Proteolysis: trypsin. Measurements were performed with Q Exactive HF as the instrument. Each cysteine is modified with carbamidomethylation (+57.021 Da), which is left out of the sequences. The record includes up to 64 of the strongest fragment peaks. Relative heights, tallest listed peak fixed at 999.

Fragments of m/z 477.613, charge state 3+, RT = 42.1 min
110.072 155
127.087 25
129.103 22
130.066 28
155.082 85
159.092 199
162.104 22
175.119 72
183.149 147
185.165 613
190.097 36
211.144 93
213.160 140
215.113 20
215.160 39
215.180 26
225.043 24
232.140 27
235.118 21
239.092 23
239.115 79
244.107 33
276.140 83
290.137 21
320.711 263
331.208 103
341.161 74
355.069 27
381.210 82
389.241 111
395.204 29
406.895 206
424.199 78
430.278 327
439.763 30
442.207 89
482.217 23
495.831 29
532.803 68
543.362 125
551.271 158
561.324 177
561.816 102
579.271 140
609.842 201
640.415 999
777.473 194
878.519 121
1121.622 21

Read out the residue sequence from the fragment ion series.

Precursor m/z 477.613, charge 3+, neutral mass 1429.817 Da.

y ions in order from the C-terminus, measured from water plus a proton (19.018):
y1 175.119: +156.101 = R
y2 232.140: +57.021 = G
y3 331.208: +99.068 = V
y4 430.278: +99.070 = V
y5 543.362: +113.084 = L/I
y6 640.415: +97.053 = P
y7 777.473: +137.058 = H
y8 878.519: +101.046 = T
y10 1121.622: +243.103 = possibly D + K, or D + Q, or E + N, or G + W
Remainder from the last y ion to MH+: 309.20 = a stretch that the mass alone does not identify

These singly charged ions give only part of the sequence: (309.20 Da)(243.103 Da)THPLVVGR. L is written for L/I.

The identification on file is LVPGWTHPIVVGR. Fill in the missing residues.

309.20 = LVP (calculated 309.205)
243.103 = GW (calculated 243.101)
Peptide mass: 1429.819 Da (calculated).

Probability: 0.99
Annotation:
ion	m/z
y6	640.415
a2	185.165
y4	430.278
y6++	320.711
y11+++	406.895
y11++	609.842
immonium W	159.092
y7	777.473
immonium H	110.072
PI-CO internal	183.149
PGWTH internal	579.271
b2	213.160
y5	543.362
y8	878.519
y7++	389.241
y3	331.208
PI internal	211.144
PGWT internal	442.207
PG internal	155.082
TH internal	239.115
PGW internal	341.161
y1	175.119
y9++	532.803
GW internal	244.107
y8++	439.763
y2	232.140
PG-CO internal	127.087
GWTH internal	482.217
y10	1121.622
HP internal	235.118
y2-NH3	215.113